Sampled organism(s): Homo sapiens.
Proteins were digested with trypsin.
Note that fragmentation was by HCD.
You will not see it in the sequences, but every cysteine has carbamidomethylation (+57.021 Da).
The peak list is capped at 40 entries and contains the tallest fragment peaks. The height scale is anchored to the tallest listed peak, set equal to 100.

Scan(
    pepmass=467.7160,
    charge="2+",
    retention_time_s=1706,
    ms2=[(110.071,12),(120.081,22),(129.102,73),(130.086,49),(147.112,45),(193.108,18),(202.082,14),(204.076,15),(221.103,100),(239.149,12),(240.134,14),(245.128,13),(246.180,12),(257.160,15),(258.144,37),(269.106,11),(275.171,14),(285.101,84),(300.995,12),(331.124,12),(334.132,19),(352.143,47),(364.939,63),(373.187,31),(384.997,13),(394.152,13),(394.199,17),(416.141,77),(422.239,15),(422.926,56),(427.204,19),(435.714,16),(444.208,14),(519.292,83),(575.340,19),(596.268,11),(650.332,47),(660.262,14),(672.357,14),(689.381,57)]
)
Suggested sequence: M(+15.99)HMPFQK
Probability correct: 99%
Molecular formula: C41H63N11O10S2
Monoisotopic mass: 933.4201 Da
Precursor error: -2.8 ppm
Backbone bonds with an ion: 6 of 6
Order not shown by the fragments: none
Peak labels:
  221.103 b2-CH4SO
  285.101 b2
  519.292 y4
  416.141 b3
  129.102 y1-H2O
  130.086 y1-NH3
  352.143 b3-CH4SO
  650.332 y5
  147.112 y1
  258.144 y2-NH3
  373.187 int PFQ
  120.081 imm F
  394.199 y6++
  435.714 precursor-CH4SO++
  422.239 y3
  257.160 y2-H2O
  660.262 b5
  275.171 y2
  245.128 int PF
  110.071 imm H
  269.106 int HM
  596.268 b5-CH4SO